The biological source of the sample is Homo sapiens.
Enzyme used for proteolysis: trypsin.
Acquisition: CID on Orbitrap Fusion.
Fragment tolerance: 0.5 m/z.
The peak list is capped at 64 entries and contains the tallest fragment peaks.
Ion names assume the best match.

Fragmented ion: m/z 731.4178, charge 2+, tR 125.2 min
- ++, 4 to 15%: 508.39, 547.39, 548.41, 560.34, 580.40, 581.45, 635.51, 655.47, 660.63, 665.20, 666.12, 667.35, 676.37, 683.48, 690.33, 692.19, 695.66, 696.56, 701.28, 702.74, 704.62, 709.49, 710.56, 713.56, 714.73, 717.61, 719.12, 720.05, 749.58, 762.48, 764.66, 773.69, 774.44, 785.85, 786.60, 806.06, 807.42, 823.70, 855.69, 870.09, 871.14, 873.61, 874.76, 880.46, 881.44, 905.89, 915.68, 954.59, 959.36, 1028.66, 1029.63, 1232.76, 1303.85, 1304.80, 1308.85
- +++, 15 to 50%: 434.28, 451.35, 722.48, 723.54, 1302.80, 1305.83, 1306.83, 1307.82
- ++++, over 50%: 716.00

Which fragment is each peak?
{"y1 +K[+304.2071]": 451.35, "y2 +G": 508.39, "y3 +F": 655.47, "y4 +M": 786.60, "y5 +E": 915.68, "y6 +L": 1028.66, "b1 +[+304.2071]-E": 434.28, "b2 +L": 547.39, "b3 +E": 676.37, "b4 +M": 807.42, "b5 +F": 954.59, "precursor-H2O 2+": 722.48, "y6 13C": 1029.63}

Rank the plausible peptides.
[+304.2071]-ELEMFGK[+304.2071]
Reliability: 0.99

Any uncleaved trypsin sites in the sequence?
No site was missed.